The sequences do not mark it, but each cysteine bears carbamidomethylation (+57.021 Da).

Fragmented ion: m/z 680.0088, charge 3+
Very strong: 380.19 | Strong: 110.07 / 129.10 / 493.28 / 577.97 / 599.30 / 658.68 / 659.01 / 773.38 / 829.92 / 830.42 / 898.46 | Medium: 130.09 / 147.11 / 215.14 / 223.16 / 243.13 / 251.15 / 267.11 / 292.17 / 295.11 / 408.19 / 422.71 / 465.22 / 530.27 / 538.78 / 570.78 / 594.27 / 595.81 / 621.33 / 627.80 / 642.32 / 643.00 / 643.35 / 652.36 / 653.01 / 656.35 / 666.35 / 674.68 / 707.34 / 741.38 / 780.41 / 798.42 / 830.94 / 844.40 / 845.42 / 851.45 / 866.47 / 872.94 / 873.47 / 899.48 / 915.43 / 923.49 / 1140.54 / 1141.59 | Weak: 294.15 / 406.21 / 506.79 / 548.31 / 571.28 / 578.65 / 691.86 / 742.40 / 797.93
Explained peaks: 147.11 y(1) +K, 294.15 y(2) +M[+15.9949], 408.19 y(3) +N, 465.22 y(4) +G, 594.27 y(5) +E, 707.34 y(6) +I, 844.40 y(7) +H, 422.71 y(7)++, 915.43 y(8) +A, 1140.54 y(10) +PQ, 570.78 y(10)++, 627.80 y(11)++ +N, 691.86 y(12)++ +K, 773.38 y(13)++ +Y, 829.92 y(14)++ +L, 898.46 y(15)++ +H, 599.30 y(15)+++, 642.32 y(16)+++ +E, 243.13 b(2) +IE, 380.19 b(3) +H, 493.28 b(4) +L, 656.35 b(5) +Y, 666.35 b(11)++, 872.94 b(15)++, 129.10 y(1)-H2O, 130.09 y(1)-NH3, 538.78 y(10)-CH4SO++, 741.38 y(13)-CH4SO++, 215.14 a(2), 658.68 parent-CH4SO+++, 223.16 internal-HL-CO, 251.15 internal-HL, 267.11 internal-EH, 292.17 internal-YK, 110.07 immonium H, 659.01 parent-CH4SO+++ 13C, 830.42 y(14)++ 13C
Leading candidate: IEHLYKNPQAHIEGNM[+15.9949]K (99%)
Molecular formula: C89H140N26O27S | Monoisotopic mass: 2037.0102 Da | Precursor error: -2.8 ppm | Matched intensity: 75% | Bonds covered: 15 of 16 | Organism: Homo sapiens | Observed mass: 2037.005 Da | Stretches of unproven order: P8-Q9

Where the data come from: Sample organism: Homo sapiens. The proteins underwent trypsin digestion. Tandem mass spectra were obtained by HCD.